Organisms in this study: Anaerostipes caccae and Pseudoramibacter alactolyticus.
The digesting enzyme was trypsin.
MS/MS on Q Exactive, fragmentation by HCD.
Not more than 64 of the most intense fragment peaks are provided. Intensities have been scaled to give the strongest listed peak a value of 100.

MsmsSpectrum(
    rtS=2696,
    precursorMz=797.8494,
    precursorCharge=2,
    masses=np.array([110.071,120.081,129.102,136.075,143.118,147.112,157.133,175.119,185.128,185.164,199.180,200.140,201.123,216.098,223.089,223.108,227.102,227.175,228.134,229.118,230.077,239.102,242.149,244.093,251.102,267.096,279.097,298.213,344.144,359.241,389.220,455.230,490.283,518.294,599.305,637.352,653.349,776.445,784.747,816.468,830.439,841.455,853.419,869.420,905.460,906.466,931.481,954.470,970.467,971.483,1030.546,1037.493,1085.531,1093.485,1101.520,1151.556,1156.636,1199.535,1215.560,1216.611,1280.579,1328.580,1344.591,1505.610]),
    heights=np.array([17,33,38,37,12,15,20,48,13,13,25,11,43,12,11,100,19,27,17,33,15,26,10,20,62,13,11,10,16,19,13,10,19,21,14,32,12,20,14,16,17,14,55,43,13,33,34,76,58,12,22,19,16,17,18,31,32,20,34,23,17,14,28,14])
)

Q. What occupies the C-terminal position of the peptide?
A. Arginine, symbol R.

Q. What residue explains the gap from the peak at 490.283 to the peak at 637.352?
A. The distance between the peaks is 147.069, which fits the residue mass of phenylalanine (F), 147.068.

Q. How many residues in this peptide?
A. The peptide has 13 residues.

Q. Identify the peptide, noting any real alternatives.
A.
#1 SYENM(+15.99)TSEFMAIR | 0.95
#2 SYENMTSEFM(+15.99)AIR | 0.05
Localization is not certain.

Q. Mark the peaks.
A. 120.081 is immonium F; 136.075 is immonium Y; 175.119 is y1; 223.108 is a2; 251.102 is b2; 359.241 is y3; 490.283 is y4; 637.352 is y5; 853.419 is y7; 954.470 is y8; 1101.520 is y9; 1151.556 is y10-CH4SO; 1215.560 is y10; 1344.591 is y11

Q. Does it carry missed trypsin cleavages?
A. Zero.

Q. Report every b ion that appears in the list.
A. b2.